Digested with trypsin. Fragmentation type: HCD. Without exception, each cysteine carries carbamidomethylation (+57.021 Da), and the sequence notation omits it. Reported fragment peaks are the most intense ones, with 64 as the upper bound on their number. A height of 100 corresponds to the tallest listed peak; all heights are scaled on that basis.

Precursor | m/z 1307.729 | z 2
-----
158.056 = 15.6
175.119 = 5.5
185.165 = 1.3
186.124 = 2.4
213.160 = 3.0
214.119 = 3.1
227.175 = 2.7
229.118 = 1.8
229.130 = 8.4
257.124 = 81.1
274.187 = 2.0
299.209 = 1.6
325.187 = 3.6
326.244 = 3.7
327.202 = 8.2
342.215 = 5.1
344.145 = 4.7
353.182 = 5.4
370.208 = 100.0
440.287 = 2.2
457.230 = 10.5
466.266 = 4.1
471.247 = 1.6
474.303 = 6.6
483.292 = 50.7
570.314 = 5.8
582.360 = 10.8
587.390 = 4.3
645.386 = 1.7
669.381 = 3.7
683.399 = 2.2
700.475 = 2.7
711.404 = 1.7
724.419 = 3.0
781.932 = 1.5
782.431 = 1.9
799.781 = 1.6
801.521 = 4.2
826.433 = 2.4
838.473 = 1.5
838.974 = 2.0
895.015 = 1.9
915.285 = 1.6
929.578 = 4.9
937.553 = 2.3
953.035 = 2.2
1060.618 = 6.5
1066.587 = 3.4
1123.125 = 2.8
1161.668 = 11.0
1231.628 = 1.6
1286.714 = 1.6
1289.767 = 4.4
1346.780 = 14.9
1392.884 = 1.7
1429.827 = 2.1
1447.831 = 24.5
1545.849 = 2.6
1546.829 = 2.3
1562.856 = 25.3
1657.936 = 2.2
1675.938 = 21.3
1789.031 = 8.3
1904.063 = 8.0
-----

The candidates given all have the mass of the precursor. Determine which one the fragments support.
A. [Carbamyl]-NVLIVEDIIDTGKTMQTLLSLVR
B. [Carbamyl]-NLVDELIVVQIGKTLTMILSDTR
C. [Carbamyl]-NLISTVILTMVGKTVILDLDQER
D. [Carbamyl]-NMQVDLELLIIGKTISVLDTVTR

A, peptide [Carbamyl]-NVLIVEDIIDTGKTMQTLLSLVR. Matches among the b and y ions: 30 for A, 6 for B, 3 for C and 4 for D.

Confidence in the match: 99%
Labelled peaks: b3 (370.208) | b2 (257.124) | b4 (483.292) | y14 (1562.856) | y13 (1447.831) | y15 (1675.938) | b1 (158.056) | y12 (1346.780) | y10 (1161.668) | b5 (582.360) | internal IVED (457.230) | a2 (229.130) | y16 (1789.031) | y17 (1904.063) | y4 (474.303) | y9 (1060.618) | y1 (175.119) | b3-NH3 (353.182) | a3 (342.215) | y8 (929.578) | internal VED (344.145) | y11 (1289.767) | y5 (587.390) | y7 (801.521) | b4-NH3 (466.266) | internal VLI (326.244) | y19++ (1066.587) | internal VL (213.160) | y13++ (724.419) | y20++ (1123.125) | y6 (700.475) | internal LI (227.175) | b7 (826.433) | internal GK (186.124) | y15-H2O (1657.936) | y13-H2O (1429.827) | y15++ isotope (838.974) | y2 (274.187) | y14++ isotope (782.431) | y16++ (895.015) | internal VE (229.118) | b6 (711.404) | y11++ (645.386) | internal EDII (471.247) | y15++ (838.473) | y14++ (781.932) | internal VL-CO (185.165)